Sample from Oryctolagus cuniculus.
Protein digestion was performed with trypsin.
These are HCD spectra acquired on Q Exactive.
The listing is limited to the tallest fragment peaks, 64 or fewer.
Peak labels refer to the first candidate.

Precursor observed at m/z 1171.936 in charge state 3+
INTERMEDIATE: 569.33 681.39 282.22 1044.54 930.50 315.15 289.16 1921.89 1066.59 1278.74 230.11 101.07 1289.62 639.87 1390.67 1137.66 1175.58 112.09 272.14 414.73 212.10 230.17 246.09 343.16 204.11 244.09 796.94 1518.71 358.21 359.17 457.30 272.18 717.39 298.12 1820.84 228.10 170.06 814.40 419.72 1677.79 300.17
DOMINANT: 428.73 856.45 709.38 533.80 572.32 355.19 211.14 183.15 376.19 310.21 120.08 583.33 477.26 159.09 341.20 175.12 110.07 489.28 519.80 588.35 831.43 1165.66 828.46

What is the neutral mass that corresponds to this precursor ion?
The m/z less the proton mass (1.00728), all multiplied by 3, is 3512.786 Da.

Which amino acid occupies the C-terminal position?
Residue: arginine (R).

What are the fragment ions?
175.12 [y1]; 289.16 [y2]; 376.19 [y3]; 489.28 [y4]; 588.35 [y5]; 717.39 [y6]; 831.43 [y7]; 930.50 [y8]; 1044.54 [y9]; 1175.58 [y10]; 1289.62 [y11]; 1390.67 [y12]; 1820.84 [y17]; 1921.89 [y18]; 457.30 [b2]; 572.32 [b3]; 709.38 [b4]; 355.19 [b4^2]; 856.45 [b5]; 428.73 [b5^2]; 477.26 [b6^2]; 1066.59 [b7]; 533.80 [b7^2]; 1165.66 [b8]; 583.33 [b8^2]; 1278.74 [b9]; 639.87 [b9^2]; 796.94 [b11^2]; 272.14 [y2-NH3]; 359.17 [y3-NH3]; 814.40 [y7-NH3]; 419.72 [b5-H2O^2]; 681.39 [a4]; 828.46 [a5]; 1137.66 [a8]; 183.15 [internal-PL-CO]; 211.14 [internal-PL]; 212.10 [internal-QT-H2O]; 230.11 [internal-QT]; 244.09 [internal-NE]; 246.09 [internal-NM]; 272.18 [internal-IW-CO]; 300.17 [internal-IW]; 310.21 [internal-PLV]; 315.15 [internal-WQ]; 343.16 [internal-VNE]; 358.21 [internal-FPL]; 101.07 [Q immonium]; 110.07 [H immonium]; 112.09 [R-NH3 immonium]; 120.08 [F immonium]; 159.09 [W immonium]; 230.17 [whole tag]

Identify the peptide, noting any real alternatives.
* [TMT6plex]-LNDHFPLVIWQTGSGTQTNMNVNEVISNR: 0.99

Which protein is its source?
Fumarate hydratase, mitochondrial (FH, G1TUE0), residues 130 to 158; number of other genes with the same peptide: 1.

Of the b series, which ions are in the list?
b2, b3, b4, b5, b6, b7, b8, b9 and b11.

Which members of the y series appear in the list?
y1, y2, y3, y4, y5, y6, y7, y8, y9, y10, y11, y12, y17 and y18.